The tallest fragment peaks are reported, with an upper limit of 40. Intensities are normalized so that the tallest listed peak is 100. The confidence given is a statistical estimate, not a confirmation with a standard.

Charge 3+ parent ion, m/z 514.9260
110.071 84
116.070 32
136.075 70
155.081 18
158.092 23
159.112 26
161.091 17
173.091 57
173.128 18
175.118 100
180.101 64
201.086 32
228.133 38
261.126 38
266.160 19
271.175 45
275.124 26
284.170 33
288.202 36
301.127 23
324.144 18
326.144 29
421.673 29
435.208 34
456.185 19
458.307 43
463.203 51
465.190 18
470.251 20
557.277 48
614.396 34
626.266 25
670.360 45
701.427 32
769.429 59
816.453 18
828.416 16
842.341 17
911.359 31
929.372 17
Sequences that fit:
#1 STHHYTDSVGGILR | 0.99
Chemical formula: C66H103N21O22 | Backbone bonds with an ion: 9 of 13 | Order taken from the database: S1-H3, V9-G10, G11-I12
Peak identities:
  175.118 y1
  288.202 y2
  458.307 y4
  614.396 y6
  701.427 y7
  816.453 y8
  326.144 b3
  463.203 b4
  626.266 b5
  842.341 b7
  421.673 b7^2+
  929.372 b8
  465.190 b8^2+
  158.092 y1-NH3
  271.175 y2-NH3
  911.359 b8-H2O
  456.185 b8-H2O^2+
  161.091 a2
  435.208 a4
  228.133 internal-GGI
  275.124 internal-HH
  301.127 internal-HY
  110.071 Imm-H
  136.075 Imm-Y

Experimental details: Proteins were subjected to digestion with trypsin. Fragment ions were generated by HCD.